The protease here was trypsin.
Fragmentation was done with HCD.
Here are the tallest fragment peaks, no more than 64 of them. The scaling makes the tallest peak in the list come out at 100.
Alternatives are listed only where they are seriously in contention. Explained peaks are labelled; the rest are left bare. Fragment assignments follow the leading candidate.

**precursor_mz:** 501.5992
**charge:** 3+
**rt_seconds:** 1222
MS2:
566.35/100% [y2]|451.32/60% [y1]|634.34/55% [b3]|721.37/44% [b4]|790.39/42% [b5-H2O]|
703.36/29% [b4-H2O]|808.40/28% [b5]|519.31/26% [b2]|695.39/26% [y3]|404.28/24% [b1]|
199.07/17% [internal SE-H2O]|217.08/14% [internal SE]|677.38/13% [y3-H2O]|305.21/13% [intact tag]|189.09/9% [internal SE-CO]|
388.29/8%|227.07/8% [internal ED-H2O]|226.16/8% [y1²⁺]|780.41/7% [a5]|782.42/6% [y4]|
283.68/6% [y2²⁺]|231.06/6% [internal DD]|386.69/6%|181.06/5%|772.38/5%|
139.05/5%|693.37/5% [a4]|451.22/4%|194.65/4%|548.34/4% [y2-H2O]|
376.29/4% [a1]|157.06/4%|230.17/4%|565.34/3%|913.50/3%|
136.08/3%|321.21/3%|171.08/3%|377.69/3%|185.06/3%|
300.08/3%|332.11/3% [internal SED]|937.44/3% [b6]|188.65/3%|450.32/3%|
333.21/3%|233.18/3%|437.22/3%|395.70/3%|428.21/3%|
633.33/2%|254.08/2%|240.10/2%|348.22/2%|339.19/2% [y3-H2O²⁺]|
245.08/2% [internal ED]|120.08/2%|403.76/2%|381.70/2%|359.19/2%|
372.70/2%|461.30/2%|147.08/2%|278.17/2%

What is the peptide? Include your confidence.
[TMTpro]-VDDSSEDK[TMTpro] (confident)